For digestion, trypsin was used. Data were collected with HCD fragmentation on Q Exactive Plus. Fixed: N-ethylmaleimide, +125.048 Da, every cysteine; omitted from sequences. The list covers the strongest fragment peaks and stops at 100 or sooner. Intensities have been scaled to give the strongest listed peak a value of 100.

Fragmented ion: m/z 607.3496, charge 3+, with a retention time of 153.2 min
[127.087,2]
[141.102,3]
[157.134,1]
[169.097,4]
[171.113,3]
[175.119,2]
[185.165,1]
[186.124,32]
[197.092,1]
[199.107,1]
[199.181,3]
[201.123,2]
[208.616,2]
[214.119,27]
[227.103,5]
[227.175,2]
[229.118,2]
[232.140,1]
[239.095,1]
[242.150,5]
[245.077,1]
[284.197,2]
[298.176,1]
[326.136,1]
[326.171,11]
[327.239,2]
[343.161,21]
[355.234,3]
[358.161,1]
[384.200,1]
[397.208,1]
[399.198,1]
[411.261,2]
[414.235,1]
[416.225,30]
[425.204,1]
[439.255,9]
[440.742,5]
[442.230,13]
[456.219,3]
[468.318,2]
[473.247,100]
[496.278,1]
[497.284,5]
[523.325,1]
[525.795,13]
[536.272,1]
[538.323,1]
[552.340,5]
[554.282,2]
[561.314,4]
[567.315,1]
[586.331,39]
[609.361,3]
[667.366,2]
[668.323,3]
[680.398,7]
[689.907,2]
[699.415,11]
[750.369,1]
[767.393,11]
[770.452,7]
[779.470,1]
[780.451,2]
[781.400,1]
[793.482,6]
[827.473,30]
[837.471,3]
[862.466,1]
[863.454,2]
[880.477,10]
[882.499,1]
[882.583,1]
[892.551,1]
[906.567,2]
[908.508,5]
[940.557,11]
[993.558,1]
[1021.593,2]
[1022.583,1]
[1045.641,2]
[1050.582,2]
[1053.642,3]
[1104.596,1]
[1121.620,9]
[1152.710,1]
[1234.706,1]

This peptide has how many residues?
18 residues long.

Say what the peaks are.
| m/z | ion |
|---|---|
| 175.119 | y1+ +R |
| 232.140 | y2+ +G |
| 416.225 | y4+ +PS |
| 208.616 | y4++ |
| 473.247 | y5+ +G |
| 586.331 | y6+ +L |
| 699.415 | y7+ +I |
| 770.452 | y8+ +A |
| 827.473 | y9+ +G |
| 940.557 | y10+ +I |
| 1053.642 | y11+ +I |
| 1152.710 | y12+ +V |
| 689.907 | y14++ +PE |
| 214.119 | b2+ +NV |
| 343.161 | b3+ +E |
| 442.230 | b4+ +V |
| 668.323 | b6+ +PE |
| 767.393 | b7+ +V |
| 880.477 | b8+ +I |
| 993.558 | b9+ +I |
| 1050.582 | b10+ +G |
| 1121.620 | b11+ +A |
| 1234.706 | b12+ +I |
| 399.198 | y4-NH3+ |
| 456.219 | y5-NH3+ |
| 197.092 | b2-NH3+ |
| 326.136 | b3-NH3+ |
| 425.204 | b4-NH3+ |
| 750.369 | b7-NH3+ |
| 862.466 | b8-H2O+ |
| 863.454 | b8-NH3+ |
| 1104.596 | b11-NH3+ |
| 186.124 | a2+ |
| 414.235 | a4+ |
| 1022.583 | a10+ |
| 171.113 | internal-IG |
| 199.107 | internal-PE-CO |
| 199.181 | internal-II-CO |
| 201.123 | internal-VE-CO |
| 227.103 | internal-PE |
| 227.175 | internal-II |
| 229.118 | internal-VE |
| 242.150 | internal-IGA |
| 284.197 | internal-IIG |
| 326.171 | internal-EVP |
| 355.234 | internal-IIGA |
| 439.255 | internal-PEVI |
| 552.340 | internal-PEVII |
| 609.361 | internal-PEVIIG |

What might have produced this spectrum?
1) NVEVPEVIIGAILGPSGR	very high, 99%

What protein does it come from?
RNA-binding protein Pasilla (ps, A0A0B4KGY6), residues 695 to 712 (other genes whose proteins hold it: 1).

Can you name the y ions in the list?
y1, y2, y4, y5, y6, y7, y8, y9, y10, y11, y12 and y14.

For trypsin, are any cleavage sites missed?
Count: 0.

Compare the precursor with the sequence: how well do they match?
m/z calculated: 607.3474. Resulting error: +3.6 ppm.